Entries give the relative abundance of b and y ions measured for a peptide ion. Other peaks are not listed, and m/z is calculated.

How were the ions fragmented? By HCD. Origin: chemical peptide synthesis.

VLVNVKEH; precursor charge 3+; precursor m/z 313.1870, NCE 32
156.077 100 [y1]
213.160 19 [b2]
285.119 39 [y2]
313.666 13 [y5 2+]
363.201 6 [y6 2+]
413.214 58 [y3]
512.283 27 [y4]
626.326 38 [y5]
725.394 6 [y6]

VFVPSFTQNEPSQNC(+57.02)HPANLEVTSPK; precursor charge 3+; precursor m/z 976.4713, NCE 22
247.144 72 [b2]
346.213 32 [b3]
677.366 8 [b6]
889.928 28 [y16 2+]
954.449 4 [y17 2+]
1011.471 12 [y18 2+]
1055.573 4 [y10]
1075.500 8 [y19 2+]
1126.024 20 [y20 2+]
1199.558 8 [y21 2+]
1243.074 8 [y22 2+]
1291.601 100 [y23 2+]
1341.135 8 [y24 2+]

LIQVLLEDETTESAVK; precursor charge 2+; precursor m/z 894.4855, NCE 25
147.113 8 [y1]
227.175 12 [b2]
246.181 3 [y2]
317.218 3 [y3]
355.234 67 [b3]
404.250 9 [y4]
454.302 59 [b4]
533.293 6 [y5]
567.386 42 [b5]
634.341 4 [y6]
680.471 19 [b6]
735.388 11 [y7]
781.401 20 [y14 2+]
809.513 4 [b7]
864.431 15 [y8]
924.540 3 [b8]
979.458 43 [y9]
1108.500 82 [y10]
1221.584 100 [y11]
1334.669 68 [y12]
1433.737 37 [y13]
1561.796 8 [y14]

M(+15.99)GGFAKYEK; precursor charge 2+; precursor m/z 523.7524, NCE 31
147.113 100 [y1]
205.064 40 [b2]
262.086 12 [b3]
276.155 21 [y2]
409.154 7 [b4]
421.724 17 [y7 2+]
439.219 33 [y3]
450.235 19 [y8 2+]
567.314 21 [y4]
638.351 31 [y5]
771.349 10 [b7]
785.419 24 [y6]
842.441 33 [y7]
899.462 40 [y8]
900.392 29 [b8]

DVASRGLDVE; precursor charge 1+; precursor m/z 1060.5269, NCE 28
215.103 1 [b2]
286.140 3 [b3]
373.172 1 [b4]
529.273 11 [b5]
699.378 7 [b7]
775.394 2 [y7]
814.405 100 [b8]
846.432 3 [y8]
913.474 12 [b9]
945.500 38 [y9]

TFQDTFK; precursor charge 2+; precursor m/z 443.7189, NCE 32
147.113 31 [y1]
249.123 20 [b2]
294.181 34 [y2]
393.195 9 [y6 2+]
395.229 44 [y3]
492.209 11 [b4]
510.256 42 [y4]
638.314 100 [y5]
785.383 44 [y6]

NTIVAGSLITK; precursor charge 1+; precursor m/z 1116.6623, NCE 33
216.098 45 [b2]
248.160 25 [y2]
329.182 100 [b3]
361.245 20 [y3]
428.250 68 [b4]
474.329 26 [y4]
499.287 29 [b5]
556.309 20 [b6]
561.361 24 [y5]
618.382 59 [y6]
643.341 31 [b7]
689.419 62 [y7]
756.425 13 [b8]
788.488 35 [y8]
869.509 12 [b9]

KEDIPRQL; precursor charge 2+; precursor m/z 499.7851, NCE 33
132.102 2 [y1]
257.161 1 [y4 2+]
258.145 8 [b2]
260.160 2 [y2]
370.208 3 [b6 2+]
373.172 16 [b3]
416.262 4 [y3]
434.238 2 [b7 2+]
486.256 8 [b4]
513.314 96 [y4]
626.398 67 [y5]
741.425 85 [y6]
870.468 100 [y7]